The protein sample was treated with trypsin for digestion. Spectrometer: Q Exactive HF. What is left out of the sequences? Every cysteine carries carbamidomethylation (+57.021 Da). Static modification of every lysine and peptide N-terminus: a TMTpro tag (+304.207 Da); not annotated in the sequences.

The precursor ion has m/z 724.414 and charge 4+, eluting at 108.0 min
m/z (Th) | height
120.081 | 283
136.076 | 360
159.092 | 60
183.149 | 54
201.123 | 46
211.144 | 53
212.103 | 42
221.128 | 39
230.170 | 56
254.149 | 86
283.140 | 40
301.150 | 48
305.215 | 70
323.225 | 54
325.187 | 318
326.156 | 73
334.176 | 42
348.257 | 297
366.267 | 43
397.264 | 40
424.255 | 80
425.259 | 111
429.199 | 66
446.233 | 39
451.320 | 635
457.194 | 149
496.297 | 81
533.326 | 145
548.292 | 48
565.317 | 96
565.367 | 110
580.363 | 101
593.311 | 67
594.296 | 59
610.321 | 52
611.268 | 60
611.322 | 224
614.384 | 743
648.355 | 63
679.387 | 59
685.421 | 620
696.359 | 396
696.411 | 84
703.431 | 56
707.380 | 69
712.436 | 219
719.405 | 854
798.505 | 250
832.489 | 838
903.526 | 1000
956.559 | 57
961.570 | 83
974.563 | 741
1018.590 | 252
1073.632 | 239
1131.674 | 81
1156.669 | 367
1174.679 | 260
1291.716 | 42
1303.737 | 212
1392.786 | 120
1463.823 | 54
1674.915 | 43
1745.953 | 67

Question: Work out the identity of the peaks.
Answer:
* 451.320 = y1
* 614.384 = y2
* 685.421 = y3
* 798.505 = y4
* 961.570 = y5
* 1018.590 = y6
* 1131.674 = y7
* 533.326 = b2
* 719.405 = b3
* 832.489 = b4
* 903.526 = b5
* 974.563 = b6
* 1073.632 = b7
* 1174.679 = b8
* 1392.786 = b10
* 1463.823 = b11
* 679.387 = y10-NH3^2+
* 956.559 = b6-H2O
* 1156.669 = b8-H2O
* 1303.737 = b9-H2O
* 1674.915 = b14-H2O
* 1745.953 = b15-H2O
* 201.123 = internal VT
* 301.150 = internal AAGT
* 334.176 = internal LGY
* 120.081 = immonium F
* 136.076 = immonium Y
* 159.092 = immonium W
* 305.215 = intact tag

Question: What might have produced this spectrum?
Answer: VEWIAAVTFAAGTAALGYLAYK - very high, 99%

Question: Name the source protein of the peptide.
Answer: CDGSH iron-sulfur domain-containing protein 1 (Cisd1, B0K020), residues 11 to 32.

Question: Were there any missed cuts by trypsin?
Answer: No.

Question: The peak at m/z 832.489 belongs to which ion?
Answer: The ion observed at m/z 832.489 is b4. It represents the first 4 residues (VEWI), charge 1+.